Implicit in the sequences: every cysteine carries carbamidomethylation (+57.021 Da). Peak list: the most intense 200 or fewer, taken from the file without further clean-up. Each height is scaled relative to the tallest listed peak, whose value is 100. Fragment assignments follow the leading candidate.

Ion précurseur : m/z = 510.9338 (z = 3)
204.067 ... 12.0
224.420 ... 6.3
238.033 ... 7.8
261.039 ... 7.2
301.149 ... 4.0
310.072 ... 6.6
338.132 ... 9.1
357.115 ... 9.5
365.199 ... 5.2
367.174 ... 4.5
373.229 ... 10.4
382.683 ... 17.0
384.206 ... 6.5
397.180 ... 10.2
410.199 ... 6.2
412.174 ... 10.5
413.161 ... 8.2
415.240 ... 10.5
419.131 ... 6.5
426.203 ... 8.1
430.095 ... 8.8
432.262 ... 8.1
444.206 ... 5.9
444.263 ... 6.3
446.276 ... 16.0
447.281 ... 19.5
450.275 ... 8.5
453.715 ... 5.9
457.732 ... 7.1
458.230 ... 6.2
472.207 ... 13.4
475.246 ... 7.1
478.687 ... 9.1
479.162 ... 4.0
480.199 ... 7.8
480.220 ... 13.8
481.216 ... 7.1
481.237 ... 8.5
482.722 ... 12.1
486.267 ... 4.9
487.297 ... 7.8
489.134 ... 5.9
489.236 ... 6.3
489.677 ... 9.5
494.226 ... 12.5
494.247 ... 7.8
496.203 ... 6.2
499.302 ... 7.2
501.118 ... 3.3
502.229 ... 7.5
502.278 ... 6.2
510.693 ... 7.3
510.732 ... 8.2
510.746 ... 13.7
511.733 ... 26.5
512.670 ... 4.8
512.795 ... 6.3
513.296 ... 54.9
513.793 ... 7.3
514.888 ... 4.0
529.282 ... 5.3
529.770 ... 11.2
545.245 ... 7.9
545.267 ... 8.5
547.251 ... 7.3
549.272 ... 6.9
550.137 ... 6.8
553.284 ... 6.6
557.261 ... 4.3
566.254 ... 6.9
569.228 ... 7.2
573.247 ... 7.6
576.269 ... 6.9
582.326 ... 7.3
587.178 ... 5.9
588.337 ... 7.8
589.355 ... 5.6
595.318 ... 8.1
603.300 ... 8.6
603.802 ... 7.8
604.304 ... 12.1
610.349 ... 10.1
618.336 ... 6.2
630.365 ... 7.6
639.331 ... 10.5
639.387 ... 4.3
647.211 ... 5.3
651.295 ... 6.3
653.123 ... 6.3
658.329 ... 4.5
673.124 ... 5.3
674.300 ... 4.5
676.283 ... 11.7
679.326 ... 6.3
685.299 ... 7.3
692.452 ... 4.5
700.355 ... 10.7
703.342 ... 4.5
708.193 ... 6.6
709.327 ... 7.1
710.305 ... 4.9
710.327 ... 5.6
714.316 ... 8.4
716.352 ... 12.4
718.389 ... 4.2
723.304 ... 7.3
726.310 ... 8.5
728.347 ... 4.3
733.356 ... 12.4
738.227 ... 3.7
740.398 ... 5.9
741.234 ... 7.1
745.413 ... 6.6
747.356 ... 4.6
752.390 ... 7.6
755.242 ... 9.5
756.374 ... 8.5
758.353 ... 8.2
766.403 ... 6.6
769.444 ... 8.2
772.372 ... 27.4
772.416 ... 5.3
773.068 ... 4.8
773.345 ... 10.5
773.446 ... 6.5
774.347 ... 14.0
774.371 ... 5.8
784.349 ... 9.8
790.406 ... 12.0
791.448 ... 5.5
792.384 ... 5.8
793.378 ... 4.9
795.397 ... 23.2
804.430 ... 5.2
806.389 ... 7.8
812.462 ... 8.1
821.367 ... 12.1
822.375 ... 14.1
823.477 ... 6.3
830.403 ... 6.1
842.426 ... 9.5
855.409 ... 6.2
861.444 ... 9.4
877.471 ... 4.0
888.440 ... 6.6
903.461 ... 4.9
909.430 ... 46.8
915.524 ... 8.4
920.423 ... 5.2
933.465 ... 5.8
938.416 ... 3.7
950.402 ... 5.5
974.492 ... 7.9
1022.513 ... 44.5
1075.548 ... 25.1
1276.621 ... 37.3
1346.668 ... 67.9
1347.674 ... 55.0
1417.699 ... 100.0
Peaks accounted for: 700.36 (y14-H2O++), 733.36 (y6), 772.37 (y7-H2O), 773.35 (y7-NH3), 903.46 (y8), 974.49 (y9), 1075.55 (y10), 1346.67 (y13), 1347.67 (y13 13C), 1417.70 (y14)
Assignment: LAAAETALGESDARR, probability 85%
Mods: none; Molecular formula: C62H107N21O24; Calculated monoisotopic mass: 1529.7798 Da; Precursor mass error: -0.1 ppm; Matched intensity: 20%; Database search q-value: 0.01; Taxon: Caulobacter vibrioides

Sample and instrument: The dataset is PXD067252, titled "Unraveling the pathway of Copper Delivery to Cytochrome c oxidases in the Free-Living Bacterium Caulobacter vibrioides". This one is from Caulobacter vibrioides NA1000. Experimental condition: strain: NA1000; material: whole cells. The enzyme used for digestion was trypsin. Tandem mass spectra were obtained on timsTOF Pro.